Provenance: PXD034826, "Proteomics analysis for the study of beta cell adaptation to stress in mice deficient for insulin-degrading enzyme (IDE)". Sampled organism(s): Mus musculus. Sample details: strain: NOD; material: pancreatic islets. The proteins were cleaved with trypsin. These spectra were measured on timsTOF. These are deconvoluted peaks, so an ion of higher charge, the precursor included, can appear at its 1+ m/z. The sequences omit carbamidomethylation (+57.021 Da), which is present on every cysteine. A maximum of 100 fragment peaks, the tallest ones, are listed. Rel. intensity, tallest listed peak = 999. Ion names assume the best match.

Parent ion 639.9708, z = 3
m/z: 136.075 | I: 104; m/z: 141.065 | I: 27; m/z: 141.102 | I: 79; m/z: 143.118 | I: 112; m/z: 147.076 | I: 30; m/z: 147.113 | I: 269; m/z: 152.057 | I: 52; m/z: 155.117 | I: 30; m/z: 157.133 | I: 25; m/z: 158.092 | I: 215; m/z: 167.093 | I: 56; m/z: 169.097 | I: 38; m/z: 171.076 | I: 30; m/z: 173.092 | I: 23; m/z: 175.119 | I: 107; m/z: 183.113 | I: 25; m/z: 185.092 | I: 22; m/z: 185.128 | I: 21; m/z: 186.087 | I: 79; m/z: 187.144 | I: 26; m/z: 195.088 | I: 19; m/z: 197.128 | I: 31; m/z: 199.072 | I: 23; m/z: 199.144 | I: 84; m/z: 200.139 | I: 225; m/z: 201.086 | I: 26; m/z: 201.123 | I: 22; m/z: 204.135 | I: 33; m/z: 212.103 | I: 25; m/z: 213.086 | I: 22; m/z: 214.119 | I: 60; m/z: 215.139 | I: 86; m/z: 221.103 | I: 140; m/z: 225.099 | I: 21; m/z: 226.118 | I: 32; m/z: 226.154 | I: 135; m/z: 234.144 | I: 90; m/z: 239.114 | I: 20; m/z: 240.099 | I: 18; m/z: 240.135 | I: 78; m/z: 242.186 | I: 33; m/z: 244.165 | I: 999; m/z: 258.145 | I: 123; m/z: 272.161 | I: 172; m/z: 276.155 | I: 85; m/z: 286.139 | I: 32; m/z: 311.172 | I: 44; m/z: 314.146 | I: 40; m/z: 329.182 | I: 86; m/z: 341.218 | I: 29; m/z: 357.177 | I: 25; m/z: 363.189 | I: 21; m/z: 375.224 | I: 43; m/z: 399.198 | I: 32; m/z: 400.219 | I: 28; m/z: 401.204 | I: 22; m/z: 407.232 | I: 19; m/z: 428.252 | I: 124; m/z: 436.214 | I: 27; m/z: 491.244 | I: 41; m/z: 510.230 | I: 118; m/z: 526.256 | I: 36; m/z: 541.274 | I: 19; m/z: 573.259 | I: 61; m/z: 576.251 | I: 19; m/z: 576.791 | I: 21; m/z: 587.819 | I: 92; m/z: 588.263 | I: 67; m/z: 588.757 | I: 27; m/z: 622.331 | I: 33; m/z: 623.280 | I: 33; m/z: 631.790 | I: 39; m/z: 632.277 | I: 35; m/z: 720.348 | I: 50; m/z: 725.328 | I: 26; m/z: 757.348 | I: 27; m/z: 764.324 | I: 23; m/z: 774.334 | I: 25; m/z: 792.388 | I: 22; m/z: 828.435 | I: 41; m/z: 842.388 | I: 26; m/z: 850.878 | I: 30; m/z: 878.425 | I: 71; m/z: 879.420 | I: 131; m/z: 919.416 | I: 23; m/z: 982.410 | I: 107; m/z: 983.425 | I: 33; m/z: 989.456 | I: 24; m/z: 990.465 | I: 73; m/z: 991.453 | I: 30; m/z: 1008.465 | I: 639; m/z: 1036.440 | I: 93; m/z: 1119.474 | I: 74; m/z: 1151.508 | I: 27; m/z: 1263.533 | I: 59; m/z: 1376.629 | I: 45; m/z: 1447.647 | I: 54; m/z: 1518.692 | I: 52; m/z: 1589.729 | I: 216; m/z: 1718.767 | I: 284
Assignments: 147.113: y(1) +K, 276.155: y(2) +E, 375.224: y(3) +V, 982.410: y(9), 1119.474: y(10) +H, 1263.533: y(12) +GS, 1376.629: y(13) +L, 1447.647: y(14) +A, 1518.692: y(15) +A, 1589.729: y(16) +A, 1718.767: y(17) +E, 200.139: b(2) +AK, 329.182: b(3) +E, 400.219: b(4) +A, 258.145: y(2)-18, 850.878: y(17)-18^2, 183.113: b(2)-17, 311.172: b(3)-18, 214.119: int(AAA)
Candidates, best first:
  AKEAAALGSHGSCSSEVEK (prob. 99%)
Error: +0.4 ppm | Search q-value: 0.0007 | Measured neutral mass: 1916.891 Da | Order not fixed by the main ion series: A1-K2, G8-S9, G11-E16